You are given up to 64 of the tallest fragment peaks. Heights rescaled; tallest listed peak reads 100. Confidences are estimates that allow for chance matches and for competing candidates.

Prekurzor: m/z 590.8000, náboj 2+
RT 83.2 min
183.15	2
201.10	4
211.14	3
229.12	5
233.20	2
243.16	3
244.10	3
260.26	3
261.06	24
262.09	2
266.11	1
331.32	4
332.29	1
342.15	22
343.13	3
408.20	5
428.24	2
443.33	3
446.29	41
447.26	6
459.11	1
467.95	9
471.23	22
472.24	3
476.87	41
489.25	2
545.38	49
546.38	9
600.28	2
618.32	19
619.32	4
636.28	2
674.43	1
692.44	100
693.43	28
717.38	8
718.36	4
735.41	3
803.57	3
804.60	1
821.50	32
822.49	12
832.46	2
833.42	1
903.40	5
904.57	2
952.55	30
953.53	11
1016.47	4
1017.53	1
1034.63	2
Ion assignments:
260.26 y2
331.32 y3
446.29 y4
545.38 y5
692.44 y6
821.50 y7
952.55 y8
476.87 y8²⁺
229.12 b2
489.25 b4
636.28 b5
735.41 b6
243.16 y2-NH3
674.43 y6-H2O
803.57 y7-H2O
467.95 y8-H2O²⁺
211.14 b2-H2O
342.15 b3-H2O
471.23 b4-H2O
618.32 b5-H2O
717.38 b6-H2O
832.46 b7-H2O
903.40 b8-H2O
1016.47 b9-H2O
201.10 a2
447.26 y4 iso1
546.38 y5 iso1
693.43 y6 iso1
804.60 y7-H2O iso1
822.49 y7 iso1
904.57 b8-H2O iso1
953.53 y8 iso1
Call: EVMEFVDALK [high]
PTMs: none
Chemical formula: C53H85N11O17S
Calculated mass: 1179.5846 Da
Intensity explained: 88%
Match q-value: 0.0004
Protein match: Large ribosomal subunit protein bL12 (rplL, Q5ZZS0)
Residues: 20-29
Species: Mesomycoplasma hyopneumoniae
Residues whose order the peaks leave open: E1-V2, L9-K10

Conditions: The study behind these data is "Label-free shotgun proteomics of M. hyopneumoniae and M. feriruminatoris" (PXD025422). Organisms in this study: Mesomycoplasma hyopneumoniae 232 and Mycoplasma feriruminatoris. Sample conditions: strain: 232; material: cells; medium: Hayflick medium without glucose with 0.5% sodium pyruvate; time: 48 h growth. Protein digestion was performed with trypsin. Acquired on LTQ Orbitrap Velos with CID. Fragment masses are of low resolution, good to about 0.5 m/z.